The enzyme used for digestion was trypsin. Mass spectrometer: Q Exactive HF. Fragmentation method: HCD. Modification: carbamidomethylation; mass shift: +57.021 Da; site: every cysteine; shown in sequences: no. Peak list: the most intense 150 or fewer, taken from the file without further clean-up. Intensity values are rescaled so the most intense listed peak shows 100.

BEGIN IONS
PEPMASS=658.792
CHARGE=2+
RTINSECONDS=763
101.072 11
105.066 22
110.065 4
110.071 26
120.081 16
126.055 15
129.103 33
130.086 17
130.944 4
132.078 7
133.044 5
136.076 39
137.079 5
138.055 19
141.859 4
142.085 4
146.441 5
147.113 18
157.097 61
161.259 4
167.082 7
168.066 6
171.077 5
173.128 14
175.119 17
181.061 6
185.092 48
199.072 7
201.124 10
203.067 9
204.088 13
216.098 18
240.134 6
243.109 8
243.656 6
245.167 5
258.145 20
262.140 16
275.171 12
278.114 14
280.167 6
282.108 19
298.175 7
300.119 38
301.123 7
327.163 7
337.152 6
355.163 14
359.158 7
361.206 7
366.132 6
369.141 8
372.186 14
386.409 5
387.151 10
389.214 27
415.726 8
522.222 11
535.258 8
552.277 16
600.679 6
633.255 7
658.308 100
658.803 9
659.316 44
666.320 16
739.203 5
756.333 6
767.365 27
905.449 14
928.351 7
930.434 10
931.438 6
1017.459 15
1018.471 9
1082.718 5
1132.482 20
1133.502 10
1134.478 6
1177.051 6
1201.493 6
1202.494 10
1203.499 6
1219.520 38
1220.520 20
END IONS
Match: PSDSYTNYNQK
Confidence in the match: 0.99
Other contenders: n/a
PTMs: none; Elemental formula: C56H81N15O22; Measured neutral mass: 1315.569 Da; Order not shown by the fragments: none
Assignments: y1 at 147.113, y2 at 275.171, y3 at 389.214, y4 at 552.277, y5 at 666.320, y6 at 767.365, y7 at 930.434, y8 at 1017.459, y9 at 1132.482, y10 at 1219.520, b2 at 185.092, b3 at 300.119, b4 at 387.151, y1-H2O at 129.103, y1-NH3 at 130.086, y2-NH3 at 258.145, y3-NH3 at 372.186, y4-NH3 at 535.258, y10-NH3 at 1202.494, b2-H2O at 167.082, b3-H2O at 282.108, b4-H2O at 369.141, b6-H2O at 633.255, a2 at 157.097, a4 at 359.158, SD internal at 203.067, TN internal at 216.098, NQ internal at 243.109, NY internal at 278.114, DSY internal at 366.132, imm. Q at 101.072, imm. Y at 136.076, imm. Y isotope at 137.079, b3 isotope at 301.123, y7 isotope at 931.438, y10-NH3 isotope at 1203.499, y10 isotope at 1220.520